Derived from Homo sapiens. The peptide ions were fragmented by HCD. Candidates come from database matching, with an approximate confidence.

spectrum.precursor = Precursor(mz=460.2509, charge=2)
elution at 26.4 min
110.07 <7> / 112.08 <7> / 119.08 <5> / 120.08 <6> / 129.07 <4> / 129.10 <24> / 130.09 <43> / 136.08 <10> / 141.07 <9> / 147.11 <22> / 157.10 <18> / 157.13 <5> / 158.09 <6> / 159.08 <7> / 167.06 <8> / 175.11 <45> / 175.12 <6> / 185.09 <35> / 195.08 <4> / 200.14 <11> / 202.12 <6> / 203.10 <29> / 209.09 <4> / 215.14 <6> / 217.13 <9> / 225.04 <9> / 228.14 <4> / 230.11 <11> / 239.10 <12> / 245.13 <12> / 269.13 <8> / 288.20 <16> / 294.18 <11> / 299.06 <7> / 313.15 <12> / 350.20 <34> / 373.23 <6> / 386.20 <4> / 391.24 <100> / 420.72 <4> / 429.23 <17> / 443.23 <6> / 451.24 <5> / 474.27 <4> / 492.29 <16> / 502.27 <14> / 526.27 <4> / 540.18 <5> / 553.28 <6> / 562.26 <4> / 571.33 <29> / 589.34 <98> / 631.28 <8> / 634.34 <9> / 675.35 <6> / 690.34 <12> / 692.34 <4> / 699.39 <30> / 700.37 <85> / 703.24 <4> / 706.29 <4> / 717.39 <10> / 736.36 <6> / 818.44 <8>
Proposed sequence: TTQPTPFK (99%)
PTMs: none
Monoisotopic mass: 918.4811 Da
Precursor error: +6.7 ppm
Source protein: E3 SUMO-protein ligase RanBP2 (RANBP2, P49792)
Measured neutral mass: 918.487 Da
Annotation:
147.11	y(1)+ +K
294.18	y(2)+ +F
391.24	y(3)+ +P
492.29	y(4)+ +T
589.34	y(5)+ +P
717.39	y(6)+ +Q
818.44	y(7)+ +T
203.10	b(2)+ +TT
129.10	y(1)-H2O+
130.09	y(1)-NH3+
373.23	y(3)-H2O+
474.27	y(4)-H2O+
571.33	y(5)-H2O+
699.39	y(6)-H2O+
700.37	y(6)-NH3+
350.20	y(6)-H2O++
185.09	b(2)-H2O+
313.15	b(3)-H2O+
175.11	a(2)+
451.24	parent-H2O++
202.12	int TQ-CO
217.13	int PF-CO
230.11	int TQ
245.13	int PF
443.23	int PTPF
120.08	imm(F)